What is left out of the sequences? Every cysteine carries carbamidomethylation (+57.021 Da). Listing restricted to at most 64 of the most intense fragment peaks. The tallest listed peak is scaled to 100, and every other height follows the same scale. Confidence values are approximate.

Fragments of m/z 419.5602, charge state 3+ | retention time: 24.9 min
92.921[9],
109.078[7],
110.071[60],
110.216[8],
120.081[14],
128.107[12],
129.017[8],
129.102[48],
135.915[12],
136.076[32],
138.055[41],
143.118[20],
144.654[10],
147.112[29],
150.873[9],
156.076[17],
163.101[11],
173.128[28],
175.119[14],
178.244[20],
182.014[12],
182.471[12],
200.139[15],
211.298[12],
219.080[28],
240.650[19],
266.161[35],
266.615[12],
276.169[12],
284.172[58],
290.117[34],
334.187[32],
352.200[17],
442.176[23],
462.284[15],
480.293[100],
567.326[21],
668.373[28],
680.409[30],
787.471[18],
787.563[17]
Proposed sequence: AM[+15.9949]ASTVSIPVHK (50%); else AM[+15.9949]ASTVSLPVHK (50%)
The sequence fits with Ile and with Leu.
Peaks accounted for, assuming the first: {"480.293": "y(4)", "110.071": "imm H", "284.172": "y(2)", "129.102": "y(1)-H2O", "266.161": "y(2)-H2O", "290.117": "b(3)", "334.187": "internal-PVH", "680.409": "y(6)", "147.112": "y(1)", "219.080": "b(2)", "240.650": "y(4)^2", "462.284": "y(4)-H2O"}

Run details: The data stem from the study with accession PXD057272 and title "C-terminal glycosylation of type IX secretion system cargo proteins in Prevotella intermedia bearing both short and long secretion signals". Sample organism: Prevotella intermedia ATCC 25611 = DSM 20706. Experimental condition: strain: ATCC 25611; medium: brain-heart infusion and tryptic soy broth with hemin, vitamin K and cysteine; time: 24 h growth. Proteins were proteolysed with trypsin. The measurements were made on Orbitrap Fusion Lumos.